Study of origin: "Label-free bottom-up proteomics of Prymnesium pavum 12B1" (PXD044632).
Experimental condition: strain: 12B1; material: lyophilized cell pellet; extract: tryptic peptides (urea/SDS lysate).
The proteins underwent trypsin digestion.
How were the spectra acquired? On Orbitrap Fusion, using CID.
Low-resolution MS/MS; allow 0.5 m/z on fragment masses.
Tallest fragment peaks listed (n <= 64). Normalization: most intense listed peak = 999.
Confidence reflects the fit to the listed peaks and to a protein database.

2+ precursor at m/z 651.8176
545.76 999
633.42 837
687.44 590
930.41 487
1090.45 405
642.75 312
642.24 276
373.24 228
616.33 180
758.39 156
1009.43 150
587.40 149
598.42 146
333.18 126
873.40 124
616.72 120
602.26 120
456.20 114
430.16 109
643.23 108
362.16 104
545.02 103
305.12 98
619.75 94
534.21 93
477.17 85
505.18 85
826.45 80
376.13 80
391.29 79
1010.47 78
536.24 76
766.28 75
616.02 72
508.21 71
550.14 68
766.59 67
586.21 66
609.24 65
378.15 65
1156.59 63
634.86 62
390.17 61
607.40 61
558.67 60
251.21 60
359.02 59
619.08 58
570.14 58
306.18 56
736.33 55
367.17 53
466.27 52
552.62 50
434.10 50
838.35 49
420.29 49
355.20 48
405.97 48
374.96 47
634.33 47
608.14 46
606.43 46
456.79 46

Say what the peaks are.
355.20 is b3-H2O; 362.16 is y3; 373.24 is b3; 430.16 is b4; 477.17 is y4; 545.76 is y10^2+; 602.26 is y11^2+; 616.33 is b6; 642.75 is p-H2O^2+; 687.44 is y6; 758.39 is y7; 826.45 is b8; 873.40 is y8; 930.41 is y9; 1090.45 is y10; 1156.59 is b11

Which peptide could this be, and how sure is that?
VLC[Carbamidomethyl]GDAPLDSQK
Conf.: 99%
Also possible: -

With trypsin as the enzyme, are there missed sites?
There are none.